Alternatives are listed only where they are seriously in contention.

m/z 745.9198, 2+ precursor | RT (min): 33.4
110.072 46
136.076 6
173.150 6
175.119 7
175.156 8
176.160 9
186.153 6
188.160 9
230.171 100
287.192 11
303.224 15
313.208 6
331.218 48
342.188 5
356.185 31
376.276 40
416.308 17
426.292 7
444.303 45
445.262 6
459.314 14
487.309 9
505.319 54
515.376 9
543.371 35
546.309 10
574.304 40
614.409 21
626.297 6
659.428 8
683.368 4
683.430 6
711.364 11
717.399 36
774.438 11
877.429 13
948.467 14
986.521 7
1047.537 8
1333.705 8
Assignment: [+229.1629]-TIVAC[+57.0215]PDEK[+229.1629]
Match probability: 99%
PTMs: a TMT 6/10/11-plex tag on the N-terminus, carbamidomethylation on C5 and a TMT 6/10/11-plex tag on K9; Error: +2.3 ppm; Matched intensity: 65%; Bond coverage: 7 of 8; Source protein: ATP-binding cassette sub-family A member 9 (Abca9, Q8K449); Residues: 104-112; Species: Mus musculus; Residues the ladder does not order: P6-D7
Annotated peaks:
110.072 46 unassigned
136.076 6 unassigned
173.150 6 unassigned
175.119 7 unassigned
175.156 8 unassigned
176.160 9 unassigned
186.153 6 unassigned
188.160 9 unassigned
230.171 100 intact tag
287.192 11 unassigned
303.224 15 a1
313.208 6 unassigned
331.218 48 b1
342.188 5 unassigned
356.185 31 unassigned
376.276 40 y1
416.308 17 a2
426.292 7 b2-H2O
444.303 45 b2
445.262 6 unassigned
459.314 14 unassigned
487.309 9 y2-H2O
505.319 54 y2
515.376 9 a3
543.371 35 b3
546.309 10 unassigned
574.304 40 unassigned
614.409 21 b4
626.297 6 unassigned
659.428 8 unassigned
683.368 4 unassigned
683.430 6 unassigned
711.364 11 unassigned
717.399 36 y4
774.438 11 b5
877.429 13 y5
948.467 14 y6
986.521 7 b7
1047.537 8 y7
1333.705 8 unassigned

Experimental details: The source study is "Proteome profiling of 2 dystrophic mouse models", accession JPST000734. Species: Mus musculus. The sample: strain: C57BL/6 background; material: tibialis anterior muscle; health: mixed: healthy and Duchenne muscular dystrophy models; multiplexed genotypes: wild type, mdx, mdx52 (3 mice each); fraction: IEF fraction 48. The digestion used trypsin. Precursors were fragmented using HCD; instrument: Q Exactive.